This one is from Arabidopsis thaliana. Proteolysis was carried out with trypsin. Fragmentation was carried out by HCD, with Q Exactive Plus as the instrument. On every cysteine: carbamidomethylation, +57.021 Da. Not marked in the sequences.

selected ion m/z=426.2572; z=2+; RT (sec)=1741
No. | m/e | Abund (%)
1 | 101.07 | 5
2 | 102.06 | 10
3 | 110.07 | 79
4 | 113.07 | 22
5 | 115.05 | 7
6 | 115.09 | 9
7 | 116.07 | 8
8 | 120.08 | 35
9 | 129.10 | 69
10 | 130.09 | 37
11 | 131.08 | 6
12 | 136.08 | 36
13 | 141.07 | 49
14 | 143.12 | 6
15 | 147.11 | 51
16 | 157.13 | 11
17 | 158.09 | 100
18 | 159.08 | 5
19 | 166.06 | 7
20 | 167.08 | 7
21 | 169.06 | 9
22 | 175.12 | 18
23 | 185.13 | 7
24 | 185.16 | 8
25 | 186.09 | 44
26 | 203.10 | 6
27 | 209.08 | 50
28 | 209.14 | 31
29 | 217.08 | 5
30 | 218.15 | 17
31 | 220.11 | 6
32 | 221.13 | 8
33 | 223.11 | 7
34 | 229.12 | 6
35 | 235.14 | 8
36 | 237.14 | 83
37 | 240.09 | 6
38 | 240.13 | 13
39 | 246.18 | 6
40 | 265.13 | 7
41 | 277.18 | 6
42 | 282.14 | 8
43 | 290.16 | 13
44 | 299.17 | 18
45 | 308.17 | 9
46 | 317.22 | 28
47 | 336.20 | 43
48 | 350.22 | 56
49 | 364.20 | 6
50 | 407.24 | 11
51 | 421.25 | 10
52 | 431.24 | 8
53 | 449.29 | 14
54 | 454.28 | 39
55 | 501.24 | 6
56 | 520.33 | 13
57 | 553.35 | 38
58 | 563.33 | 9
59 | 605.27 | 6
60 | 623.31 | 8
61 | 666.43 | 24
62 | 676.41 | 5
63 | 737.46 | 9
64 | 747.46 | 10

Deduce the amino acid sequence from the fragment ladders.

The precursor at m/z 426.2572, charge 2+, has a neutral mass of 850.500 Da.

y series, reading in from the C-terminus, initial value water plus a proton (19.018):
y1 147.11: +128.09 = K
y2 218.15: +71.04 = A
y3 317.22: +99.07 = V
y4 454.28: +137.06 = H
y5 553.35: +99.07 = V
y6 666.43: +113.08 = L/I
y7 737.46: +71.03 = A
Subtracting the last y ion from MH+: 114.05 = N

b series, read from the N-terminus, starting from a proton (1.007):
b2 186.09: +185.08 = a mass that would fit A + N, or G + Q
b3 299.17: +113.08 = L/I

matched_peptide = NALVHVAK; calculated_mass = 850.502 Da. The masses do not tell L from I, so that choice is not read from the ladders.

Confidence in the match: 99%
Peaks accounted for: 110.07: immonium H | 129.10: y_1-H2O | 130.09: y_1-NH3 | 147.11: y_1 | 158.09: a_2 | 169.06: b_2-NH3 | 186.09: b_2 | 218.15: y_2 | 277.18: y_5++ | 282.14: b_3-NH3 | 299.17: b_3 | 308.17: HVA internal | 317.22: y_3 | 336.20: VHV internal | 350.22: LVH internal | 407.24: VHVA internal | 421.25: ALVH internal | 454.28: y_4 | 553.35: y_5 | 666.43: y_6 | 737.46: y_7